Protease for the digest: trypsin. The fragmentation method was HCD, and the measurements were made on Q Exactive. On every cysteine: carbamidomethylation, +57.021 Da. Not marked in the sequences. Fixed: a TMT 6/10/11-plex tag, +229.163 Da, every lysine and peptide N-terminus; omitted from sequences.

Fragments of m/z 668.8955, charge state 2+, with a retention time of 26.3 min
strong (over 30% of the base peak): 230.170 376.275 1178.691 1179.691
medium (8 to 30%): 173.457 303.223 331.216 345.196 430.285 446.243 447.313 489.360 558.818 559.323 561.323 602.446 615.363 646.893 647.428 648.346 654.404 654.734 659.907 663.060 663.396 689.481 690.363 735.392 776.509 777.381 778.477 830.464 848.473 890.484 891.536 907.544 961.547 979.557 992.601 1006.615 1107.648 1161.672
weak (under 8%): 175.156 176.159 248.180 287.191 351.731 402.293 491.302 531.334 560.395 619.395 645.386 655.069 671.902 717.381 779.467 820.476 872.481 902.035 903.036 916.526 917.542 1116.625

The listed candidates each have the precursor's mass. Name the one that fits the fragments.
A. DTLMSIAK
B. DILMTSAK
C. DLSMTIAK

Answer: A, DTLMSIAK.

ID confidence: 99%
Peak identities:
* 230.17 = cleaved tag
* 345.20 = b1+
* 376.28 = y1+
* 430.29 = y2-NH3+
* 446.24 = b2+
* 447.31 = y2+
* 531.33 = a3+
* 559.32 = b3+
* 560.40 = y3+
* 647.43 = y4+
* 690.36 = b4+
* 778.48 = y5+
* 872.48 = b6-H2O+
* 890.48 = b6+
* 992.60 = y7+
Likely interfering peptide: TVMSSIIK, charge 2, m/z 668.92; its peaks: y2+ 489.36, b3+ 561.32, y3+ 602.45, b5+ 735.39, y5+ 776.51, b6+ 848.47, y6+ 907.54, y7+ 1006.62